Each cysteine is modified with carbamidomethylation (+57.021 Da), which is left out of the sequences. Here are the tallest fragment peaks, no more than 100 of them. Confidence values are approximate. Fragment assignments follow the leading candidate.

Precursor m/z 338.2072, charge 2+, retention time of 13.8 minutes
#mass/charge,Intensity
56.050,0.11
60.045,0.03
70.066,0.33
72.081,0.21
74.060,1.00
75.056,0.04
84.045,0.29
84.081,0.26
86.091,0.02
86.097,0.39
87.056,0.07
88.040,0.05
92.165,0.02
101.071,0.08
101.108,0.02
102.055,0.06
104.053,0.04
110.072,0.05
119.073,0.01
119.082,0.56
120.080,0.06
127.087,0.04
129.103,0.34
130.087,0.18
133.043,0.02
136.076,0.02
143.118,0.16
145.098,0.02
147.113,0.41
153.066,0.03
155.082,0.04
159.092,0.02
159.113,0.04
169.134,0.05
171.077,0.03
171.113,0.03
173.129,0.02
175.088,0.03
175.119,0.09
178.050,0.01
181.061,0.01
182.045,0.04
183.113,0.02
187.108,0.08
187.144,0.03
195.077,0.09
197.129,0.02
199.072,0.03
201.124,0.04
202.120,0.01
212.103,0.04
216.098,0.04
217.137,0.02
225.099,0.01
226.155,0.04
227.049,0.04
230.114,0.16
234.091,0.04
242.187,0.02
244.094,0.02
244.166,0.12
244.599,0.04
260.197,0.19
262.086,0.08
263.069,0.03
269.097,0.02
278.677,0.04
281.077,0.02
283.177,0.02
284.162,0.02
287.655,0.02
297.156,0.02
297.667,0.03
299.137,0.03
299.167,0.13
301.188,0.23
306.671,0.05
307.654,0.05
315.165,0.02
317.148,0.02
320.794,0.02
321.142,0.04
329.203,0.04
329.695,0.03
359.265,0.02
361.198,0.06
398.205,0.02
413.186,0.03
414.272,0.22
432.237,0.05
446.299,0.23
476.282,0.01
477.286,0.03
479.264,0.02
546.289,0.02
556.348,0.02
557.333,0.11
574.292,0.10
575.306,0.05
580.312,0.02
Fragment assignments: 60.045 is a1 | 72.081 is imm V | 74.060 is imm T | 84.081 is imm K-NH3 | 86.097 is imm L/I | 101.108 is imm K | 129.103 is y1-H2O | 130.087 is y1-NH3 | 147.113 is y1 | 159.113 is a2 | 187.108 is b2 | 201.124 is y4-NH3++ | 212.103 is AGT-H2O internal | 230.114 is AGT internal | 242.187 is y2-H2O | 260.197 is y2 | 297.156 is b4-H2O | 315.165 is b4 | 329.203 is parent-H2O++ | 329.695 is parent-NH3++ | 398.205 is b5-H2O
Rank 1: SVAGTLK
Posterior probability: 80%
Could also be: none in contention

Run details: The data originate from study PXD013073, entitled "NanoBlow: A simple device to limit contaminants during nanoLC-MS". Taxon: Mus musculus. Experimental condition: material: brain tryptic digest; dose: 100 ng peptide injected. The peptides result from digestion with trypsin. How were the spectra acquired? On Q Exactive, using HCD.